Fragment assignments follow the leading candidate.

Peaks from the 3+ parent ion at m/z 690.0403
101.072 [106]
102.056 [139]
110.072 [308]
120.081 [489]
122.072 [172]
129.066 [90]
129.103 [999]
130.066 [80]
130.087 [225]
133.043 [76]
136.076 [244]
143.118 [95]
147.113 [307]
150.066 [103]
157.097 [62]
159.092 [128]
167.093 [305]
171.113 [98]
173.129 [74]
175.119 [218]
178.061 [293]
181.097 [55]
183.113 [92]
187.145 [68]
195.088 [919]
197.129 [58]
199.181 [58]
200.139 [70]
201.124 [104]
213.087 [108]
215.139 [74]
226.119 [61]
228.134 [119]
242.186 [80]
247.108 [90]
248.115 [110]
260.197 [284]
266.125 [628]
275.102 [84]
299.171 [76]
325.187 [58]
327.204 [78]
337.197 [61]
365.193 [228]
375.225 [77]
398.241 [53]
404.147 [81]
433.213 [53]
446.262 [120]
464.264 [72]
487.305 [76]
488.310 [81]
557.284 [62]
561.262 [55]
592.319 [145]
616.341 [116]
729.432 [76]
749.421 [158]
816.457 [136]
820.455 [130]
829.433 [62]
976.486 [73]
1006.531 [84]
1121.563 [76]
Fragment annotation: {"147.113": "y1 +K", "260.197": "y2 +L", "375.225": "y3 +D", "488.310": "y4 +L", "749.421": "y7 +GGF", "820.455": "y8 +A", "1006.531": "y9 +W", "1121.563": "y10 +D", "195.088": "b2 +GH", "266.125": "b3 +A", "365.193": "b4 +V", "464.264": "b5 +V", "592.319": "b7 +GA", "129.103": "y1-H2O", "130.087": "y1-NH3", "242.186": "y2-H2O", "248.115": "b3-H2O", "337.197": "b8-H2O^2", "167.093": "a2", "101.072": "int(GA-CO)", "129.066": "int(GA)", "143.118": "int(AV-CO)", "157.097": "int(VG)", "171.113": "int(AV)", "200.139": "int(AK)", "228.134": "int(VGA)", "299.171": "int(AVGA)", "327.204": "int(AVVG)", "110.072": "Imm-H", "120.081": "Imm-F", "159.092": "Imm-W"}
Best candidate: GHAVVGAVGAKDWAGGFLDLK (confidence 99%)
Modified residues: none
Calculated monoisotopic mass: 2067.0902 Da
Error: +4.3 ppm
Matched intensity: 67%
Precursor neutral mass: 2067.099 Da

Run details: Sample: Homo sapiens. Recorded for this sample: material: peripheral blood mononuclear cells; treatment: inflammatory stimulation; extract: cytoplasmic protein fraction; method: Q Exactive, shotgun LC-MS/MS. Protease: trypsin. Fragmentation | HCD.